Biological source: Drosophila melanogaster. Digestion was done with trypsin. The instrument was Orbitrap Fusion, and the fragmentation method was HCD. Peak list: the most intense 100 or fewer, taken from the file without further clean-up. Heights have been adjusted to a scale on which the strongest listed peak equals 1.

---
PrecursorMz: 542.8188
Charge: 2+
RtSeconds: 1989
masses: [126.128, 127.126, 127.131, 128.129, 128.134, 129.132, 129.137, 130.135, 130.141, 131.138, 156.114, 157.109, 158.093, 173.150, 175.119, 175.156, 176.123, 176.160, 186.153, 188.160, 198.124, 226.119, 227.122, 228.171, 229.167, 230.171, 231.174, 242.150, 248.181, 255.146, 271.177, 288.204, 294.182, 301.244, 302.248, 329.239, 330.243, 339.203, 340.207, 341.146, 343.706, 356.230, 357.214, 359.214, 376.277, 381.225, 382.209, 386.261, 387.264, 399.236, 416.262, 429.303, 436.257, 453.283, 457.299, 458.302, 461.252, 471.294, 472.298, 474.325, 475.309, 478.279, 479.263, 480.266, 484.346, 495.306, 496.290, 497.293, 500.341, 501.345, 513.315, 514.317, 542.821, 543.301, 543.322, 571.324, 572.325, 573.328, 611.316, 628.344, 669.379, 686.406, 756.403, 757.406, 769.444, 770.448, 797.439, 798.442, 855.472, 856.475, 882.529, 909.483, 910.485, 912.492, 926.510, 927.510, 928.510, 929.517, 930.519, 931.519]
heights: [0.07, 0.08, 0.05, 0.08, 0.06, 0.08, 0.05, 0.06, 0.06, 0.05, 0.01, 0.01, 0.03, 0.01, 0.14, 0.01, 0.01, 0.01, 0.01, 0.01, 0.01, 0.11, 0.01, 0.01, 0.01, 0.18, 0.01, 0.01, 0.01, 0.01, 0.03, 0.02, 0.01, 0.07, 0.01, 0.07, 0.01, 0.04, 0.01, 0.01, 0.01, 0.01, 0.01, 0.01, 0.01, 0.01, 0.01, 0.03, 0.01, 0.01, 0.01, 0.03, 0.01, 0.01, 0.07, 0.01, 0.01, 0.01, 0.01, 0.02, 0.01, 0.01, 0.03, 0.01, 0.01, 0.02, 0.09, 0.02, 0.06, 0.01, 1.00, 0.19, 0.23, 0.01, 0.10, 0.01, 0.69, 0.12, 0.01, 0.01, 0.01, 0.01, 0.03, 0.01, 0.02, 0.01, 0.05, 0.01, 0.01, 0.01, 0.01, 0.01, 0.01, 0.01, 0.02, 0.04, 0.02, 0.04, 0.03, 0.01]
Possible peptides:
- (+229.16)-VGADPQLR: almost certain
PTMs: a TMT 6/10/11-plex tag on the N-terminus | Chemical formula: C44[13C]4H82N13[15N]O14 | Monoisotopic mass: 1083.6239 Da | Mass error: -0.8 ppm | Matched intensity: 89% | Cleavages seen: 7 of 7 | Protein match: Single-stranded DNA-binding protein, mitochondrial (mtSSB, P54622) | Organism: Drosophila melanogaster | Neutral mass: 1083.623 Da | Order not shown by the fragments: none
Annotated peaks: {"126.128": "reporter ion", "127.126": "reporter ion", "127.131": "reporter ion", "128.129": "reporter ion", "128.134": "reporter ion", "129.132": "reporter ion", "129.137": "reporter ion", "130.135": "reporter ion", "130.141": "reporter ion", "131.138": "reporter ion", "157.109": "y1-H2O", "158.093": "y1-NH3", "175.119": "y1", "176.123": "y1 13C", "198.124": "int. PQ-CO", "226.119": "int. PQ", "227.122": "int. PQ 13C", "230.171": "whole tag", "231.174": "whole tag 13C", "242.150": "int. QL", "271.177": "y2-NH3", "288.204": "y2", "301.244": "a1", "302.248": "a1 13C", "329.239": "b1", "330.243": "b1 13C", "339.203": "int. PQL", "340.207": "int. PQL 13C", "341.146": "int. DPQ", "386.261": "b2", "387.264": "b2 13C", "399.236": "y3-NH3", "416.262": "y3", "429.303": "a3", "457.299": "b3", "458.302": "b3 13C", "495.306": "y4-H2O", "496.290": "y4-NH3", "497.293": "y4-NH3 13C", "513.315": "y4", "514.317": "y4 13C", "542.821": "parent^2", "543.322": "parent^2 13C", "572.325": "b4", "573.328": "b4 13C", "611.316": "y5-NH3", "628.344": "y5", "669.379": "b5", "756.403": "y7", "757.406": "y7 13C", "769.444": "a6", "770.448": "a6 13C", "797.439": "b6", "798.442": "b6 13C"}